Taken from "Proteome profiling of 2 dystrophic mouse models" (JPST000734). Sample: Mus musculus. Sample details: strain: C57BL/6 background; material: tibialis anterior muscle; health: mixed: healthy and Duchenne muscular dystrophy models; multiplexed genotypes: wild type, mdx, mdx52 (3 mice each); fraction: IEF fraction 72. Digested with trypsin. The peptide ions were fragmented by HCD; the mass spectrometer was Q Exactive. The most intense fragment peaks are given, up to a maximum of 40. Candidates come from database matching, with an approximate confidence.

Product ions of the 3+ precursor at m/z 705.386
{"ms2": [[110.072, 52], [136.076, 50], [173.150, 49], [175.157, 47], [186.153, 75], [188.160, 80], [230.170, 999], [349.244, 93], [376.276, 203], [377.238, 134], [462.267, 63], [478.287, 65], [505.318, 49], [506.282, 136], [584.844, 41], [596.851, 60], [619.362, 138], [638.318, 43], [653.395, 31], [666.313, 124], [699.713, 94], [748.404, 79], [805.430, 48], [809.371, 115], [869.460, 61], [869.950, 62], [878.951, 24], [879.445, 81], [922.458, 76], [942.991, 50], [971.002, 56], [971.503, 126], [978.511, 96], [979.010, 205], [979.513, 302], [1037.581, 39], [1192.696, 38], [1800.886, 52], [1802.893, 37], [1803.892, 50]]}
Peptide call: [+229.1629]-FEC[+57.0215]E[+14.0157]ISK[+229.1629]ENEK[+229.1629] - 90%
PTMs: a TMT 6/10/11-plex tag on the N-terminus, carbamidomethylation on C3, methylation on E4, a TMT 6/10/11-plex tag on K7 and a TMT 6/10/11-plex tag on K11; Molecular formula: C84[13C]12H155N18[15N]3O29S; Monoisotopic mass: 2113.1334 Da; Intensity explained: 60%; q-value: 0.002; Protein: Titin (Ttn, A2ASS6); Location: 14182-14192; Taxon: Mus musculus
Peaks accounted for: y1 = 376.28; y2 = 505.32; y3 = 619.36; y4 = 748.40; y6 = 1192.70; y6²⁺ = 596.85; y7²⁺ = 653.40; y10²⁺ = 869.46; b1 = 377.24; b2 = 506.28; b3 = 666.31; b4 = 809.37; b5 = 922.46; a1 = 349.24; a2 = 478.29; a3 = 638.32; p-NH3³⁺ = 699.71; tag ion = 230.17